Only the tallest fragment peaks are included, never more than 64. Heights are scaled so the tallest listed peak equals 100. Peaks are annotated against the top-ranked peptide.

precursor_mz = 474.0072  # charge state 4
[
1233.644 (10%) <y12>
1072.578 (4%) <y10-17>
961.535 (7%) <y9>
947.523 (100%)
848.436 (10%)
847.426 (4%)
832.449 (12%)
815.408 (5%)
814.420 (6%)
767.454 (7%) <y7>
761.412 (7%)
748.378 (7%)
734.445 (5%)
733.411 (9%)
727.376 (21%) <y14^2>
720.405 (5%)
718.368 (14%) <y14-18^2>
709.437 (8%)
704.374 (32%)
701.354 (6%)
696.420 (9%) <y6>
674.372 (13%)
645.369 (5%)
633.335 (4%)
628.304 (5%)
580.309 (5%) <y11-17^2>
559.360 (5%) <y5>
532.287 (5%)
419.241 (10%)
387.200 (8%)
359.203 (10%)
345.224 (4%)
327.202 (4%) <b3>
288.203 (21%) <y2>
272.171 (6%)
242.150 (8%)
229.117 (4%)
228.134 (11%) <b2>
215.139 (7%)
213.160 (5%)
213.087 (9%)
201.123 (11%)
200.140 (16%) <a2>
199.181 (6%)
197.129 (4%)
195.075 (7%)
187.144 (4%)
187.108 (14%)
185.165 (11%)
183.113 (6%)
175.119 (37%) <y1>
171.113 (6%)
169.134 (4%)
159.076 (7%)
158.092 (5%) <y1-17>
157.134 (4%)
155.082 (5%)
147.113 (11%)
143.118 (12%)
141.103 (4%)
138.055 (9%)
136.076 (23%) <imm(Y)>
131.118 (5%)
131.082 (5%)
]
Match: [Carbamidomethyl]-VAVLGYGSQGHAHALSLR
Match probability: 70%
Close rivals: none close
Neutral mass: 1892.000 Da

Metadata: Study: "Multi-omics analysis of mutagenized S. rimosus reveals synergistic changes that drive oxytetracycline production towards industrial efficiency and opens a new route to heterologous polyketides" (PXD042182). The sample under study is from Streptomyces rimosus subsp. rimosus. The sample: material: cells. Protein digestion was performed with trypsin. Instrument | Q Exactive HF. Peaks come from MaxQuant's processed lists, in which most multiply charged fragments are given as 1+.